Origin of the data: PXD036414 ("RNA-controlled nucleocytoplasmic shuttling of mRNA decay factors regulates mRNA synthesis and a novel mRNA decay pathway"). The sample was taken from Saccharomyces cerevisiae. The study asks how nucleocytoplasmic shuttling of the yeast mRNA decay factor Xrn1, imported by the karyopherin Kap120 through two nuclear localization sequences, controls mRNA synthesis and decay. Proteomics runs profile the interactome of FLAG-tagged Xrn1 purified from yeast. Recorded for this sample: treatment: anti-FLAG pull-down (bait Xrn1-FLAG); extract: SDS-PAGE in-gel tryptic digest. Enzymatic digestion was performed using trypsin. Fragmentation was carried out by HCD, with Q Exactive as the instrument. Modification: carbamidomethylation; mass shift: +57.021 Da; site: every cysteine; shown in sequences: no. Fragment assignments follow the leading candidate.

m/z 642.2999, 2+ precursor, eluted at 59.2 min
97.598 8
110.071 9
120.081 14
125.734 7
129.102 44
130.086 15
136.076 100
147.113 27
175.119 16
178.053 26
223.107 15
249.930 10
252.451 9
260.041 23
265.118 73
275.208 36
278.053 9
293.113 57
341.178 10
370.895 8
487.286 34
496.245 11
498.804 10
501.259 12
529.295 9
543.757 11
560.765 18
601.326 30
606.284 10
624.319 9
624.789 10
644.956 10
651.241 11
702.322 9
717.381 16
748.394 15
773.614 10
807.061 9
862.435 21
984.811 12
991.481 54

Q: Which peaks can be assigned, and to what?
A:
147.113  y1 +K
275.208  y2 +K
487.286  y4 +PD
601.326  y5 +N
748.394  y6 +F
862.435  y7 +N
991.481  y8 +E
496.245  y8^2+
560.765  y9^2+ +E
293.113  b2 +YE
129.102  y1-18
130.086  y1-17
265.118  a2
341.178  int(PDK)
120.081  imm. F
136.076  imm. Y

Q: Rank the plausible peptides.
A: YEENFNPDKK (confidence 0.99)

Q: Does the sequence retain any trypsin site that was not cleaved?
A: Missed sites: 1, after K9.

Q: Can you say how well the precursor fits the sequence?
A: The theoretical value, m/z 642.2988, yields a relative error of +1.8 ppm.